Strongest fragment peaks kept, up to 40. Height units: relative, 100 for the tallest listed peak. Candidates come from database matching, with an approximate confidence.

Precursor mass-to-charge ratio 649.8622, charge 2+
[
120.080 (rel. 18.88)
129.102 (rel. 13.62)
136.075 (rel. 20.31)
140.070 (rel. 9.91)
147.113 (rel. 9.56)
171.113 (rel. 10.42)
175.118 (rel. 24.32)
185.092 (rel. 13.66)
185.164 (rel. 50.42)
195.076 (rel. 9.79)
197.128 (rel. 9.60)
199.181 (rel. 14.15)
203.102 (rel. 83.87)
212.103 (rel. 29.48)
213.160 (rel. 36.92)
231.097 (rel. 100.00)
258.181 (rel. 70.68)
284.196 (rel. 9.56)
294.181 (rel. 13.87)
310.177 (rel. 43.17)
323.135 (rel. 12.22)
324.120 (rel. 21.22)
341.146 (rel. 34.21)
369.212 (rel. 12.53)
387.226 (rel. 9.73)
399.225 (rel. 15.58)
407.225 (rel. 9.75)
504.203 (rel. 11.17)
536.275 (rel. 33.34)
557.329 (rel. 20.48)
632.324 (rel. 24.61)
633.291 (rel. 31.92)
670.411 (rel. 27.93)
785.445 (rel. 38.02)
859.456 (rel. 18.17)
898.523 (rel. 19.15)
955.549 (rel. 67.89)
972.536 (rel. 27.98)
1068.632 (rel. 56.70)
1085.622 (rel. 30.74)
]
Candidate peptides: none found
Neutral mass: 1297.710 Da

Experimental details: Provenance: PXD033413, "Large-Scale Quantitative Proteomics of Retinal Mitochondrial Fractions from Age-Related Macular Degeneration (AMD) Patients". Sample origin: Homo sapiens. Conditions of this sample: material: retinal pigment epithelium, organelle-enriched fraction; clinical group: early AMD (Minnesota Grading System stage 2). Proteins were proteolysed with trypsin. The mass spectrometer was Orbitrap Fusion Lumos.